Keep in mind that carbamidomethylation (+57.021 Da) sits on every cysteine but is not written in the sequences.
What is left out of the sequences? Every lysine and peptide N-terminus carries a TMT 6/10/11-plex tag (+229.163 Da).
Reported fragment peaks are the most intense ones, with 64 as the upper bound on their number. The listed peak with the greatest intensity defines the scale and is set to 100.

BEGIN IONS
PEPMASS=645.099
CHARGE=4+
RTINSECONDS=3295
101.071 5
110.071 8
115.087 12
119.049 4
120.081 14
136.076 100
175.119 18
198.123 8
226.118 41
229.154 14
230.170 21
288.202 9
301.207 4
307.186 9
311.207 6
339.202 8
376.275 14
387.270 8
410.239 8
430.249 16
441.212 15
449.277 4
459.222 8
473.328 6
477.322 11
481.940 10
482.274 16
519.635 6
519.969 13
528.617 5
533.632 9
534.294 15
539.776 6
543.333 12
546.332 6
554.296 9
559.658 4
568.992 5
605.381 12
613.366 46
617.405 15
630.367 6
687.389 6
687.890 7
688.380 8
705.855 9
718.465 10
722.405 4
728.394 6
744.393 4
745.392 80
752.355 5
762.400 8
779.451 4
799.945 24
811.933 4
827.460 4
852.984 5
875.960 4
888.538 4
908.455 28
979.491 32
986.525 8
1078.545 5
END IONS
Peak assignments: no ion series assigned
Leading candidate: not identified

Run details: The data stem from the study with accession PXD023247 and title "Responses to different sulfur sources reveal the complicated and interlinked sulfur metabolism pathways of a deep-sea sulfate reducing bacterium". The material is from Oceanidesulfovibrio marinus. The sample: run type: fraction series; strain: CS1; material: cells. Enzymatic digestion was performed using trypsin. For these measurements the instrument was Q Exactive Plus and fragmentation was done by HCD.